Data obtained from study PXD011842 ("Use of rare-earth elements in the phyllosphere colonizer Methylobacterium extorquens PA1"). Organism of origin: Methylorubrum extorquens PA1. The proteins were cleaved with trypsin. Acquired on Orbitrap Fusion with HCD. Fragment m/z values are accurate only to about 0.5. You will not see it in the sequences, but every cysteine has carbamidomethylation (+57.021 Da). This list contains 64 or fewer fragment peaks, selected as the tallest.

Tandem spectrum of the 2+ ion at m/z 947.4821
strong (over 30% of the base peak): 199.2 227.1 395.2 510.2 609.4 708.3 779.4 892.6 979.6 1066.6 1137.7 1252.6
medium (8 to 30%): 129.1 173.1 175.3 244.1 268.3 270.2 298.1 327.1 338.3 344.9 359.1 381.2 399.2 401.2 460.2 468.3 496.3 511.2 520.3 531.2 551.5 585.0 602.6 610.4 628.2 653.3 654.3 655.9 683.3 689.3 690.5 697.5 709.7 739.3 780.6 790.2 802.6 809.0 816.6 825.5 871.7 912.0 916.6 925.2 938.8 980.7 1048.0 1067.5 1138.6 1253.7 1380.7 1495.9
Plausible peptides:
1. LLATDQDASSLAVVDGYR | near certain
Calculated monoisotopic mass: 1892.9480 Da; Neutral mass: 1892.950 Da
Annotated peaks: 175.3 [y(1)]; 338.3 [y(2)]; 395.2 [y(3)]; 510.2 [y(4)]; 609.4 [y(5)]; 708.3 [y(6)]; 779.4 [y(7)]; 892.6 [y(8)]; 979.6 [y(9)]; 1066.6 [y(10)]; 1137.7 [y(11)]; 1252.6 [y(12)]; 1380.7 [y(13)]; 227.1 [b(2)]; 298.1 [b(3)]; 399.2 [b(4)]; 381.2 [b(4)-18]; 496.3 [b(5)-18]; 739.3 [b(7)-18]; 199.2 [a(2)]; 270.2 [a(3)]; 511.2 [y(4) 13C]; 610.4 [y(5) 13C]; 780.6 [y(7) 13C]; 980.7 [y(9) 13C]; 1067.5 [y(10) 13C]; 1138.6 [y(11) 13C]; 1253.7 [y(12) 13C]